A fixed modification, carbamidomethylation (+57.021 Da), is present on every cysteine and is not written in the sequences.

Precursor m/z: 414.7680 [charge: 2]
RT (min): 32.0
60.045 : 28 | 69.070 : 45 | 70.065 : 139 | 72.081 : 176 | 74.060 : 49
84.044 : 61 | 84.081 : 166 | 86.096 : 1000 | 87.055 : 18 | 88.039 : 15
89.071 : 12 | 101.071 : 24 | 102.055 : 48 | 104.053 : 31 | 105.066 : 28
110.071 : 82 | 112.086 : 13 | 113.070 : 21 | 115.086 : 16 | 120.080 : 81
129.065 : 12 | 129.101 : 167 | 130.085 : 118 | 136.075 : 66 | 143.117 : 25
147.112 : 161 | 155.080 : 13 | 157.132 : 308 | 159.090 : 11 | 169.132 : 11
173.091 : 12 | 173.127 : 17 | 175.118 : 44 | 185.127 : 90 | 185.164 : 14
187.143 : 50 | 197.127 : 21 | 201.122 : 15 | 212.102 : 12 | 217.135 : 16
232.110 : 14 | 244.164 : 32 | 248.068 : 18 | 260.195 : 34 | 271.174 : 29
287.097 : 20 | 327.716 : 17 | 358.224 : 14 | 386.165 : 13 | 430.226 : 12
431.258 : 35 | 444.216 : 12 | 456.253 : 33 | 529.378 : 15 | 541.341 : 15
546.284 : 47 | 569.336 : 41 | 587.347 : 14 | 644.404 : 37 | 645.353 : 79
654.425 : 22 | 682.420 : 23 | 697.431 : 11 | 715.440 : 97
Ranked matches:
- IADRIIK (prob. 99%)
Formula: C37H69N11O10; Error: -1.7 ppm; Matched intensity: 61%; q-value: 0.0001; Source protein: Inositol-1-monophosphatase (LOC115570187, A0A671WEN1); Neutral mass: 827.521 Da
Identified fragments:
60.045 : 28 ? | 69.070 : 45 ? | 70.065 : 139 ? | 72.081 : 176 ? | 74.060 : 49 ?
84.044 : 61 ? | 84.081 : 166 imm(K-NH3) | 86.096 : 1000 imm(L/I) | 87.055 : 18 ? | 88.039 : 15 imm(D)
89.071 : 12 ? | 101.071 : 24 ? | 102.055 : 48 ? | 104.053 : 31 ? | 105.066 : 28 ?
110.071 : 82 ? | 112.086 : 13 imm(R-NH3) | 113.070 : 21 ? | 115.086 : 16 ? | 120.080 : 81 ?
129.065 : 12 ? | 129.101 : 167 y1-H2O | 130.085 : 118 y1-NH3 | 136.075 : 66 ? | 143.117 : 25 ?
147.112 : 161 y1 | 155.080 : 13 ? | 157.132 : 308 a2 | 159.090 : 11 ? | 169.132 : 11 ?
173.091 : 12 ? | 173.127 : 17 ? | 175.118 : 44 ? | 185.127 : 90 b2 | 185.164 : 14 ?
187.143 : 50 ? | 197.127 : 21 ? | 201.122 : 15 ? | 212.102 : 12 ? | 217.135 : 16 ?
232.110 : 14 ? | 244.164 : 32 ? | 248.068 : 18 ? | 260.195 : 34 y2 | 271.174 : 29 ?
287.097 : 20 ? | 327.716 : 17 ? | 358.224 : 14 y6^2+ | 386.165 : 13 ? | 430.226 : 12 ?
431.258 : 35 ? | 444.216 : 12 ? | 456.253 : 33 b4 | 529.378 : 15 y4 | 541.341 : 15 a5
546.284 : 47 ? | 569.336 : 41 b5 | 587.347 : 14 ? | 644.404 : 37 y5 | 645.353 : 79 ?
654.425 : 22 a6 | 682.420 : 23 b6 | 697.431 : 11 y6-H2O | 715.440 : 97 y6

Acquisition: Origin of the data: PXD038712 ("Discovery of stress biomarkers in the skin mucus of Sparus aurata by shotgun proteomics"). Organism(s): Sparus aurata. Recorded for this sample: material: skin mucus; treatment: hypoxia. Proteins were cut into peptides with trypsin. MS used: Q Exactive.